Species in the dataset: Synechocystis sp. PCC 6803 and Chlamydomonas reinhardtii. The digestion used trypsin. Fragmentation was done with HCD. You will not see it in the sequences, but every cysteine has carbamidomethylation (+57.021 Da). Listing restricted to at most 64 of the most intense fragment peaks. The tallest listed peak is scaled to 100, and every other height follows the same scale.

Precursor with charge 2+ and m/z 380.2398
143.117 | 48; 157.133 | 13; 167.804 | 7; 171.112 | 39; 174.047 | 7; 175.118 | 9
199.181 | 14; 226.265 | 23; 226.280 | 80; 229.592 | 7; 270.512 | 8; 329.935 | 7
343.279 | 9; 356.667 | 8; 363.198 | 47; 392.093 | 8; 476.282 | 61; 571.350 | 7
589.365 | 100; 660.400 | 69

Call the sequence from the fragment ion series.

Converting the precursor at m/z 380.2398 (2+) to neutral mass gives 758.465 Da.

The y series goes from the C-terminus, and its starting value is water plus a proton (19.018):
y1 175.118: +156.100 = R
y3 363.198: +188.080 = a gap (could be G + M, or S + T, in either order)
y4 476.282: +113.084 = L/I
y5 589.365: +113.083 = L/I
y6 660.400: +71.035 = A
The gap from the last y ion to the whole peptide (MH+) is 99.07, which corresponds to V

The steps fix VALL[188.080]R, where a mass stands for residues that they leave open. Any L could be I.

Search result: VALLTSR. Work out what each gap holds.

The gap of 188.080 is TS, calculated 188.080.
Total: 758.465 Da calculated, 758.465 Da from the precursor.

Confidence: 0.99
Annotation: 589.365 is y(5); 660.400 is y(6); 476.282 is y(4); 143.117 is a(2); 363.198 is y(3); 171.112 is b(2); 175.118 is y(1); 571.350 is y(5)-H2O